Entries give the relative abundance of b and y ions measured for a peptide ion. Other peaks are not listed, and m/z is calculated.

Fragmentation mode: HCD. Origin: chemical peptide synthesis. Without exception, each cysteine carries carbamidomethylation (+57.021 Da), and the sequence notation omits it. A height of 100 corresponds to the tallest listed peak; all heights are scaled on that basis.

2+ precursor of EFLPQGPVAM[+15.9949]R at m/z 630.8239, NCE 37
175.119 14 y1
277.118 100 b2
295.160 5 y5^2
322.154 5 y2
390.202 2 b3
393.191 19 y3
436.226 58 y8^2
492.260 2 y4
589.313 23 y5
646.334 84 y6
774.393 28 y7
871.445 60 y8

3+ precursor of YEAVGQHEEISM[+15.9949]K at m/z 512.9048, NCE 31
147.113 16 y1
293.113 45 b2
294.148 5 y2
364.150 14 b3
381.180 12 y3
445.208 14 y7^2
463.219 1 b4
494.264 6 y4
509.237 3 y8^2
520.240 3 b5
537.748 39 y9^2
578.767 2 b10^2
587.282 26 y10^2
622.801 100 y11^2
623.307 65 y5
687.322 30 y12^2
752.349 10 y6
889.408 10 y7
1074.488 6 y9

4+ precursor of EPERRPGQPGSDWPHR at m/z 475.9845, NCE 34
156.593 1 y2^2
175.119 20 y1
199.108 1 y4^3
205.119 18 y3^2
312.178 17 y2
409.231 65 y3
411.714 2 b7^2
475.744 12 b8^2
552.781 4 b10^2
591.296 2 y15^3
595.310 5 y4
596.297 7 b11^2
653.810 100 b12^2
668.347 2 b5
710.337 2 y5
746.850 4 b13^2
797.369 1 y6

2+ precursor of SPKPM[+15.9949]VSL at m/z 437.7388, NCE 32
132.102 72 y1
185.092 22 b2
219.134 100 y2
279.141 52 b5^2
313.187 23 b3
328.675 28 b6^2
372.191 32 b7^2
394.223 8 y7^2
410.240 5 b4
557.275 95 b5
562.291 11 y5
656.344 65 b6
690.385 11 y6
743.376 21 b7
787.438 3 y7

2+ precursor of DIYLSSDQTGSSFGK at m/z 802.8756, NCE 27
147.113 2 y1
204.134 10 y2
229.118 40 b2
351.203 7 y3
392.182 64 b3
438.235 9 y4
505.266 12 b4
525.267 4 y5
550.746 1 y11^2
582.288 14 y6
592.298 5 b5
607.288 4 y12^2
683.336 14 y7
688.820 10 y13^2
794.357 7 b7
811.394 9 y8
926.421 14 y9
1013.453 37 y10
1023.463 2 b9
1100.485 100 y11
1213.570 31 y12
1376.633 14 y13

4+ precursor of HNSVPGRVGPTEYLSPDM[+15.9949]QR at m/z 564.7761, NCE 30
175.119 1 y1
252.109 19 b2
331.650 49 y5^2
339.141 3 b3
375.166 17 y6^2
438.210 12 b4
450.213 7 y3
452.741 2 b9^2
532.271 6 b15^3
551.791 9 b11^2
564.622 4 b16^3
565.240 20 y4
616.313 100 b12^2
662.293 66 y5
697.844 86 b13^2
749.325 43 y6
754.386 25 b14^2
797.902 8 b15^2
862.409 7 y7
1231.618 2 b12